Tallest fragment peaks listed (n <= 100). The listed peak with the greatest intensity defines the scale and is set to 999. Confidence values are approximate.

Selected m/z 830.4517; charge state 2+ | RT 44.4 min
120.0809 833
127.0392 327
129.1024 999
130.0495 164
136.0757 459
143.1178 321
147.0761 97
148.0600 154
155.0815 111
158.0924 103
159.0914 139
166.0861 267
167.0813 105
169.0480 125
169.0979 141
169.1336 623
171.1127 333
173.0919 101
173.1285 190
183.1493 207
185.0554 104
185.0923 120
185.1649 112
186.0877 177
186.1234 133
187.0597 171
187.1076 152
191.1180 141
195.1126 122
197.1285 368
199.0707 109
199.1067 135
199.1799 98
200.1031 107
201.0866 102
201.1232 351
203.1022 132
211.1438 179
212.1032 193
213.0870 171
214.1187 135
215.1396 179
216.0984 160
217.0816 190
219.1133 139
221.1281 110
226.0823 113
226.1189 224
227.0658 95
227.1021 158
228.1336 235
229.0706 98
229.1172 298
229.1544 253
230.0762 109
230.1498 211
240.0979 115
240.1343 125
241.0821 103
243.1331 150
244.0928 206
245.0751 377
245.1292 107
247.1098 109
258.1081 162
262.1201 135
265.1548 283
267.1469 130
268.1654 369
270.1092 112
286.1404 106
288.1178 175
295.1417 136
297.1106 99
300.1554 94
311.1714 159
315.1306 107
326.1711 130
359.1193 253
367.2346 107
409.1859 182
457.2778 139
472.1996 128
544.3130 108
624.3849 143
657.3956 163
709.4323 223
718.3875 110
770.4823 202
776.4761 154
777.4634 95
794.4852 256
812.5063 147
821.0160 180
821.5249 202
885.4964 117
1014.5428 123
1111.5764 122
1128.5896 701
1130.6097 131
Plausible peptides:
1. TKVQSIIDENPVAVF, 99%
Formula: C75H122N18O24 | Theoretical neutral mass: 1658.8879 Da | Share of listed intensity explained: 17% | Cleavages seen: 10 of 14 | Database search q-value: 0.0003 | From protein: Glutaredoxin (AA0117_g3770, A0A177DUF5) | Residues: 6-20 | Cleavage: one end was not made by the enzyme | Order not fixed by the main ion series: T1-K2, V3-Q4, P11-A13
Identified fragments: [(120.08, "immonium F"), (166.09, "y1"), (230.15, "b2"), (265.15, "y2"), (457.28, "b4"), (544.31, "b5"), (657.40, "b6"), (770.48, "b7"), (885.50, "b8"), (1014.54, "b9"), (1111.58, "b10-NH3"), (1128.59, "b10")]

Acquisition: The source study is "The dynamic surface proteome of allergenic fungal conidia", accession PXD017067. Sample details: organism: Alternaria alternata; material: resting conidia. Cleavage enzyme: trypsin. Note that the instrument was Q Exactive.